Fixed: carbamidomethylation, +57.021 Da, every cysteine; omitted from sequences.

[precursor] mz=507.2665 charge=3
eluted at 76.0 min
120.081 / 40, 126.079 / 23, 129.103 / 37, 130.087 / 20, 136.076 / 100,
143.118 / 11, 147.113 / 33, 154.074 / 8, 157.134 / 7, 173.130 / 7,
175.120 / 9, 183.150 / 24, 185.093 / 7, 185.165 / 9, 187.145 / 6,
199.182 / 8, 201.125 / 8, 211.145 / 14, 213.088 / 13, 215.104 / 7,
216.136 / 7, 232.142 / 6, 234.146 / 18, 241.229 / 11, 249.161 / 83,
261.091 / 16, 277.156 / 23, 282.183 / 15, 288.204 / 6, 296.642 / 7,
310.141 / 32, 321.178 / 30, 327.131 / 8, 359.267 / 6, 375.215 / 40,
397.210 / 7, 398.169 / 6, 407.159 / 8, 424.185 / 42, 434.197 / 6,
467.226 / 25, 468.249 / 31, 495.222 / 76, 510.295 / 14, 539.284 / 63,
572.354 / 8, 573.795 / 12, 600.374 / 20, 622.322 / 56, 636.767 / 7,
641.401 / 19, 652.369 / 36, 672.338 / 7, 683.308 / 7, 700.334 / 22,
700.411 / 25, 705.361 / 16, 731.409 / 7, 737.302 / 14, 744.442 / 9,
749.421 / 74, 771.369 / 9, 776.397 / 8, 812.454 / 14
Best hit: LYPPDNAPLAFSSK
How sure: very strong, 99%
PTMs: none | Precursor error: +3.8 ppm | Backbone bonds with an ion: 10 of 13 | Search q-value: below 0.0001 | Source protein: Isoform 2 of Splicing regulatory glutamine/lysine-rich protein 1 (SREK1, Q8WXA9-2) | Residues whose order the peaks leave open: L1-Y2, P4-N6
Annotation:
120.081 / 40 immonium F, 126.079 / 23 unassigned, 129.103 / 37 y1-H2O, 130.087 / 20 y1-NH3, 136.076 / 100 immonium Y,
143.118 / 11 unassigned, 147.113 / 33 y1, 154.074 / 8 unassigned, 157.134 / 7 unassigned, 173.130 / 7 unassigned,
175.120 / 9 unassigned, 183.150 / 24 internal PL-CO, 185.093 / 7 internal PD-CO, 185.165 / 9 unassigned, 187.145 / 6 unassigned,
199.182 / 8 unassigned, 201.125 / 8 unassigned, 211.145 / 14 internal PL, 213.088 / 13 internal PD, 215.104 / 7 unassigned,
216.136 / 7 y2-H2O, 232.142 / 6 unassigned, 234.146 / 18 y2, 241.229 / 11 unassigned, 249.161 / 83 a2,
261.091 / 16 unassigned, 277.156 / 23 b2, 282.183 / 15 internal APL, 288.204 / 6 unassigned, 296.642 / 7 unassigned,
310.141 / 32 internal PPD, 321.178 / 30 y3, 327.131 / 8 internal PDN, 359.267 / 6 unassigned, 375.215 / 40 y7++,
397.210 / 7 unassigned, 398.169 / 6 internal PDNA, 407.159 / 8 unassigned, 424.185 / 42 internal PPDN, 434.197 / 6 unassigned,
467.226 / 25 unassigned, 468.249 / 31 y4, 495.222 / 76 internal PPDNA, 510.295 / 14 unassigned, 539.284 / 63 y5,
572.354 / 8 unassigned, 573.795 / 12 y11++, 600.374 / 20 unassigned, 622.322 / 56 y12++, 636.767 / 7 unassigned,
641.401 / 19 unassigned, 652.369 / 36 y6, 672.338 / 7 a6, 683.308 / 7 b6-NH3, 700.334 / 22 b6,
700.411 / 25 unassigned, 705.361 / 16 unassigned, 731.409 / 7 y7-H2O, 737.302 / 14 unassigned, 744.442 / 9 unassigned,
749.421 / 74 y7, 771.369 / 9 b7, 776.397 / 8 unassigned, 812.454 / 14 unassigned

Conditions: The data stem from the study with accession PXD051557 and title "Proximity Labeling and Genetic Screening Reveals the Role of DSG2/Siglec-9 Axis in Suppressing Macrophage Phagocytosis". organism=Homo sapiens. Sample details: strain: A375 melanoma cell line; material: cells; extract: streptavidin enrichment of biotinylated proteins. The protease here was trypsin. Acquired on Q Exactive with HCD.